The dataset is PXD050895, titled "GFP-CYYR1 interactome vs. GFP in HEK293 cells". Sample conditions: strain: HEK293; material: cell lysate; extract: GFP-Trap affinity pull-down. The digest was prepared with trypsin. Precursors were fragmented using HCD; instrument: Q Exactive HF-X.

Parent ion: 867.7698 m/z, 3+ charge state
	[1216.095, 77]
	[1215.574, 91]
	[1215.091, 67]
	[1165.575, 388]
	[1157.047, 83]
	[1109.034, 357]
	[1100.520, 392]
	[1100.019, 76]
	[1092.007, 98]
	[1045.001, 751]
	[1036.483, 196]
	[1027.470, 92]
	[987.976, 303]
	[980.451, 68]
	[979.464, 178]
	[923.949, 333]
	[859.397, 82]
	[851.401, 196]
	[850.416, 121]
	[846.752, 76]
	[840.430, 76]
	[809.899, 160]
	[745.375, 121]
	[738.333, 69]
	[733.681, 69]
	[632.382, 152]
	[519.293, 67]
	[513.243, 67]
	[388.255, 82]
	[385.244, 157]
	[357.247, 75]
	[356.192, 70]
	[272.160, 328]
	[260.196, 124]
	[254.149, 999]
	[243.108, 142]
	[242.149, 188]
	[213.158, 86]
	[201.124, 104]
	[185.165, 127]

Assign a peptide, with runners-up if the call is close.
ATVLQNQLDESQQERNDLMQLK, confident

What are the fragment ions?
185.165 (internal VL-CO); 201.124 (internal TV); 213.158 (internal VL); 242.149 (internal LQ); 243.108 (internal QN); 254.149 (b3-H2O); 260.196 (y2); 272.160 (b3); 356.192 (internal LQN); 357.247 (a4); 385.244 (b4); 388.255 (y3); 519.293 (y4); 632.382 (y5); 745.375 (y12 2+); 809.899 (y13 2+); 923.949 (y15 2+); 979.464 (y16-NH3 2+); 987.976 (y16 2+); 1036.483 (y17-NH3 2+); 1045.001 (y17 2+); 1100.019 (y18-H2O 2+); 1100.520 (y18-NH3 2+); 1109.034 (y18 2+); 1157.047 (y19-NH3 2+); 1165.575 (y19 2+); 1215.091 (y20 2+)